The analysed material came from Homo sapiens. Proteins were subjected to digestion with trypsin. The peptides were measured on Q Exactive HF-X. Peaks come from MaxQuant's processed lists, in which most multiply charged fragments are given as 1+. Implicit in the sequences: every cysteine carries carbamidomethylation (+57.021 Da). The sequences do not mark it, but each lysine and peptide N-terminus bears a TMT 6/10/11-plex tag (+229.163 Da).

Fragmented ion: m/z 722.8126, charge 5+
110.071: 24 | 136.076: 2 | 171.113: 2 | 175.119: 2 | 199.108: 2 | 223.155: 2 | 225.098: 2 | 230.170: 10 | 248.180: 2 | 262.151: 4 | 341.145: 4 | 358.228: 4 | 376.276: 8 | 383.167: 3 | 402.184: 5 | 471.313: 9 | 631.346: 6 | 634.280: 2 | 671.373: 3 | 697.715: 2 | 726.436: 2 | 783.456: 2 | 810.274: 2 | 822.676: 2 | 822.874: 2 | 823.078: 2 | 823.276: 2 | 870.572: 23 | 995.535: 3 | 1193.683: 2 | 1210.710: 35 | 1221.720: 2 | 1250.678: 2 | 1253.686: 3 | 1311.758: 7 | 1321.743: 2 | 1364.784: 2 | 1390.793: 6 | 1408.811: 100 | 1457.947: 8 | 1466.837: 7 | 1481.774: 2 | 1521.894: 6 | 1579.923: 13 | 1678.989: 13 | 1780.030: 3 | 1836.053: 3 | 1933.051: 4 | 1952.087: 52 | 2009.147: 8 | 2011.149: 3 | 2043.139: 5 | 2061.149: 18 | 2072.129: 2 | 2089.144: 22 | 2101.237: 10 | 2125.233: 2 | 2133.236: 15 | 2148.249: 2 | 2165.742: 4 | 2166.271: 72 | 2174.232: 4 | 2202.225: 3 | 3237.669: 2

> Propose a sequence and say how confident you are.
QLPSAGPDKNLVTGDHIPTPQDLPQRK
How sure: 99%

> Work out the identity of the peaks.
imm. H at 110.071 | int PT-CO at 171.113 | int PT at 199.108 | tag ion at 230.170 | int PQD at 341.145 | b1 at 358.228 | y1 at 376.276 | b2 at 471.313 | b5 at 726.436 | b6 at 783.456 | y5 at 870.572 | b8 at 995.535 | y8-NH3 at 1193.683 | y8 at 1210.710 | y9 at 1311.758 | y10-H2O at 1390.793 | y10 at 1408.811 | b10 at 1466.837 | y11 at 1521.894 | b11 at 1579.923 | b12 at 1678.989 | b13 at 1780.030 | b15 at 1952.087 | a16 at 2061.149 | b16-NH3 at 2072.129 | b16 at 2089.144 | a17 at 2174.232 | b17 at 2202.225